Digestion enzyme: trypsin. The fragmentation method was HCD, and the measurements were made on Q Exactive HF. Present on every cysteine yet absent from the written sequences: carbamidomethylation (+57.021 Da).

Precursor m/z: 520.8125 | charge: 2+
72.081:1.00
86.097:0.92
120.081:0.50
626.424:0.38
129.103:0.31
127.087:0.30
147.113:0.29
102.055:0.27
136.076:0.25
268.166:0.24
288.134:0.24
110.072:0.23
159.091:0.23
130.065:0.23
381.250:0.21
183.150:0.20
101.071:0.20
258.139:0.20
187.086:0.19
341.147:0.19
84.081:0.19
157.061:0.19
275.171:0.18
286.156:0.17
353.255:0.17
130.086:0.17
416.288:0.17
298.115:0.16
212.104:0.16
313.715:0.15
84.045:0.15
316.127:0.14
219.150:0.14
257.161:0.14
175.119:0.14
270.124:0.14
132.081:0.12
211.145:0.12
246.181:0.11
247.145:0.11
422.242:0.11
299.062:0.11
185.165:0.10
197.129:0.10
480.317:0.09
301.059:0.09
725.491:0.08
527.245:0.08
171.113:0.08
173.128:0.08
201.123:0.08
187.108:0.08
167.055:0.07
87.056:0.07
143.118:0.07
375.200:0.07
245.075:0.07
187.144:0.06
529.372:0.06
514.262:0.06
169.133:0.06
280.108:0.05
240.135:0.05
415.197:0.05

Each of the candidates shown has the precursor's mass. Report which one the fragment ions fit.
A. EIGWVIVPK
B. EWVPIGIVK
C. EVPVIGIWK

B, which is EWVPIGIVK. Matching b and y ions: 1 for A, 9 for B and 1 for C.

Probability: 0.99
What each peak is:
147.113  y1
246.181  y2
416.288  y4
529.372  y5
626.424  y6
313.715  y6^2+
725.491  y7
316.127  b2
415.197  b3
129.103  y1-18
130.086  y1-17
298.115  b2-18
102.055  a1
288.134  a2
268.166  internal PIG
381.250  internal PIGI
480.317  internal PIGIV
72.081  imm. V
84.045  imm. E-18
84.081  imm. K-17
86.097  imm. L/I
159.091  imm. W